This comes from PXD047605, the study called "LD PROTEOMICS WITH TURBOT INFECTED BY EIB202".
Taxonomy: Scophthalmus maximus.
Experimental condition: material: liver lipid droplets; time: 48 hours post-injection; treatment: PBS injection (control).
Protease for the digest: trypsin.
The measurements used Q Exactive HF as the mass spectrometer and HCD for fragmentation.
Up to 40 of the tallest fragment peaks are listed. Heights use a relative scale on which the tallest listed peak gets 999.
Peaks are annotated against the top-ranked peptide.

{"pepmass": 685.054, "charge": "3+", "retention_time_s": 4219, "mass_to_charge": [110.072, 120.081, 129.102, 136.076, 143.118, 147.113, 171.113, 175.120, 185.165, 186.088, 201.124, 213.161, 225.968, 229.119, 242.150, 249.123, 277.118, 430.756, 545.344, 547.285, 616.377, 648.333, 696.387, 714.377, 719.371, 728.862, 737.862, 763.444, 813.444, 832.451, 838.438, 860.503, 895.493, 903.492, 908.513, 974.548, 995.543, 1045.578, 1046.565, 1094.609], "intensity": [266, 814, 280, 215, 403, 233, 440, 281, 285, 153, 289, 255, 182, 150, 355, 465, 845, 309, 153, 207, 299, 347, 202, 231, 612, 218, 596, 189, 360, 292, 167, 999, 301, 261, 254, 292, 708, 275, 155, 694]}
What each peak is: 175.120 -> y1 | 545.344 -> y5 | 616.377 -> y6 | 763.444 -> y7 | 860.503 -> y8 | 430.756 -> y8^2 | 974.548 -> y9 | 1045.578 -> y10 | 171.113 -> b2 | 242.150 -> b3 | 895.493 -> b10 | 143.118 -> a2 | 120.081 -> immonium F
Peptide matches: {"VAAVEASPGIIANPFATGIVR": "99%"}
Modified residues: none | Calculated monoisotopic mass: 2052.1368 Da | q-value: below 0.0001 | Stretches of unproven order: V1-A2, V4-I10, T17-V20